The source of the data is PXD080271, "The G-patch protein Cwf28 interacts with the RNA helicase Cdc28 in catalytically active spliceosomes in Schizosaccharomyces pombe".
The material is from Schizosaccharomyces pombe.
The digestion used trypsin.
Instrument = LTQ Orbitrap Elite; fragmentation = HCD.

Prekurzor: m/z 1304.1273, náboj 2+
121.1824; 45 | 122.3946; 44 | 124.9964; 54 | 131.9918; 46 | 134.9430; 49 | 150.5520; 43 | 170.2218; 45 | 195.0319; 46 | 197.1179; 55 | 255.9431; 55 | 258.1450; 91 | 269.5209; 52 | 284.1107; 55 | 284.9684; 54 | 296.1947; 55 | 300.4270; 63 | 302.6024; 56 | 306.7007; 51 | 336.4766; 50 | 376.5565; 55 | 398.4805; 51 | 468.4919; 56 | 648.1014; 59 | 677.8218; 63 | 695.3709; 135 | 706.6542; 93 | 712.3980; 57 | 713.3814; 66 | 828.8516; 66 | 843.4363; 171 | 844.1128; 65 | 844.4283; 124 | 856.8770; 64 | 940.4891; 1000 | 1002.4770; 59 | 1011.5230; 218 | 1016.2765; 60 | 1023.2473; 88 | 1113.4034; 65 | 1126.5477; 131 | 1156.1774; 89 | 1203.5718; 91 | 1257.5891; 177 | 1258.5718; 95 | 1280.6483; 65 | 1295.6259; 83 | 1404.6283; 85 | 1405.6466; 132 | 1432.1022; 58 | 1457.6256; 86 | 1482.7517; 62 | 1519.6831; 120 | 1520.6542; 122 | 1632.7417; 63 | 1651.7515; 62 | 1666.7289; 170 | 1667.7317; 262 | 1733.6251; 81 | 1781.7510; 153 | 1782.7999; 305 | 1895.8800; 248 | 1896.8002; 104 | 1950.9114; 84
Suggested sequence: SLGINN[Deamidated]LLDFDFMDAPPPETLMR (50%) or SLGIN[Deamidated]NLLDFDFMDAPPPETLMR (35%) or another sequence or form (15%)
Protein: Pre-mRNA-splicing factor ATP-dependent RNA helicase-like protein cdc28 (cdc28, Q10752)
Explained peaks (top candidate): 258.1450 b(3), 695.3709 b(7)-H2O, 713.3814 b(7), 843.4363 y(7), 940.4891 y(8), 1011.5230 y(9), 1126.5477 y(10), 1203.5718 b(11), 1257.5891 y(11), 1295.6259 precursor-NH3^2+, 1519.6831 y(13), 1666.7289 y(14), 1667.7317 b(15), 1781.7510 y(15)